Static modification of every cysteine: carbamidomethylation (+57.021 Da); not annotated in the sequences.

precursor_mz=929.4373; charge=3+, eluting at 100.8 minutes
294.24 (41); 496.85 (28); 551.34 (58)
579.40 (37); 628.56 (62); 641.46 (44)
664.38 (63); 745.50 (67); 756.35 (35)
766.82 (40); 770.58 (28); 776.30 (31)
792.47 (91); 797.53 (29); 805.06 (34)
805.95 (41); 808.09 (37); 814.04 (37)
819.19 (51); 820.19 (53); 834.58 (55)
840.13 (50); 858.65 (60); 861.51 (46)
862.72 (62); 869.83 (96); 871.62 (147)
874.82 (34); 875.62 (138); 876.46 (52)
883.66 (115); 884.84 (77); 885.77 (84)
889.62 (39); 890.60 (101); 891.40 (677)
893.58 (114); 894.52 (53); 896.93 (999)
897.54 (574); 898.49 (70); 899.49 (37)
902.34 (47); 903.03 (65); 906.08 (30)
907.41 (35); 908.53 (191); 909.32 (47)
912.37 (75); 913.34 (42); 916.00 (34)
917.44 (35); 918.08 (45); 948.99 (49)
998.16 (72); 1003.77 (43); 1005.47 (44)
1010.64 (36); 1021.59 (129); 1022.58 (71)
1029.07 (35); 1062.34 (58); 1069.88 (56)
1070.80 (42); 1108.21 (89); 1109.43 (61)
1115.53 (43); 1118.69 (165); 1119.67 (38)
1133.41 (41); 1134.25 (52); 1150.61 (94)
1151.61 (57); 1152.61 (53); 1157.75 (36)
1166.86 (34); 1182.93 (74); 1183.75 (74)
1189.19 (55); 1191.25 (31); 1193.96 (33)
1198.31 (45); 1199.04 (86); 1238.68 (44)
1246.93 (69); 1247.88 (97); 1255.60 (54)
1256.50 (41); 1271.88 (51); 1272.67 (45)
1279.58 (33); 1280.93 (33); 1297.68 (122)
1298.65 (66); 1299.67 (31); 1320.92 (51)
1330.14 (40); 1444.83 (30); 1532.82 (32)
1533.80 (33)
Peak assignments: y2 +FK 294.24 | y4 +QE 551.34 | y5 +I 664.38 | y6 +Q 792.47 | y7 +T 893.58 | y8 +Q 1021.59 | y9 +E 1150.61 | y10 +F 1297.68 | y11 +M[+15.9949] 1444.83 | y14++ +VFS 889.62 | b6 641.46 | b11 1255.60 | b13++ +SM[+15.9949] 745.50 | b15++ +FE 883.66 | b19++ 1118.69 | b8-H3PO4 797.53 | b10-H3PO4 1010.64 | b11-H3PO4++ 579.40 | b15-H3PO4++ 834.58 | b17-H3PO4++ 948.99 | b21-H3PO4++ 1198.31 | b22-H3PO4++ 1271.88 | p-H3PO4+++ 896.93 | y7 isotope 894.52 | y8 isotope 1022.58 | y9 isotope 1151.61 | b11 isotope 1256.50 | y10 isotope 1298.65
Proposed sequence: KRIEGGS[+79.9663]SNVFSM[+15.9949]FEQTQIQEFK
Probability correct: 55%
Also possible: KRIEGGSS[+79.9663]NVFSM[+15.9949]FEQTQIQEFK (45%)

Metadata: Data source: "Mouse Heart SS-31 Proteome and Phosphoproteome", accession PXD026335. The sample under study is from Mus musculus. Sample conditions: material: heart; extract: phosphopeptide enrichment (Fe-IMAC); method: LTQ Orbitrap Velos, CID ion trap MS/MS. enzyme=trypsin. Fragmentation by CID. Fragments were measured at unit resolution, so match them within 0.5 m/z.